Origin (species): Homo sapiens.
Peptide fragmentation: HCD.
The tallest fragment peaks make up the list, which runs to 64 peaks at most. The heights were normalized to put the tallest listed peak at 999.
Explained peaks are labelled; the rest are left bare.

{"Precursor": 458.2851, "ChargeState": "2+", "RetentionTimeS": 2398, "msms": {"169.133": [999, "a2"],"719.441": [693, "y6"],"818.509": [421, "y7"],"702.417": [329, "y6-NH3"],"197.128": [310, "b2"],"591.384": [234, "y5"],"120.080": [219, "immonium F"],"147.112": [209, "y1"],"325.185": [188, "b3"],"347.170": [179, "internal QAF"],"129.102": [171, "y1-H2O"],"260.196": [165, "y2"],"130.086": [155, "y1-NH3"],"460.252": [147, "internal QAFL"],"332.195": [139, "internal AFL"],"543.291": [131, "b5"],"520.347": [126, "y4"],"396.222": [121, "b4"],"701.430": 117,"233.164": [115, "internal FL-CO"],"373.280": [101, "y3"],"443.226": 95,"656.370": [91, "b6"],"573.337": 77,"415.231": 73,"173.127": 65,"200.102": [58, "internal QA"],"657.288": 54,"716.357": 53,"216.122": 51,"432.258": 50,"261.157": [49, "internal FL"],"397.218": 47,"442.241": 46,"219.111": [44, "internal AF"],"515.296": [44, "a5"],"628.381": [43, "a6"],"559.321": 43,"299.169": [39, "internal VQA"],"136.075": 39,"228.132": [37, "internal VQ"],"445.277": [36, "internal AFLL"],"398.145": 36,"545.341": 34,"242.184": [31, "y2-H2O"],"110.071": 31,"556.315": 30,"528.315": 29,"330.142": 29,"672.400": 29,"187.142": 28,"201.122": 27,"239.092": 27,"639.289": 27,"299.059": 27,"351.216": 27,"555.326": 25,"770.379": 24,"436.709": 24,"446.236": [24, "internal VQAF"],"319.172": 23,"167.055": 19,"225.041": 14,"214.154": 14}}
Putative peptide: PVQAFLLK, 99%
PTMs: none; Calculated monoisotopic mass: 914.5589 Da; Error: -3.6 ppm; Protein: Ubiquitin carboxyl-terminal hydrolase MINDY-3 (MINDY3, Q9H8M7); Protein positions: 56-63; Measured neutral mass: 914.556 Da; Stretches of unproven order: none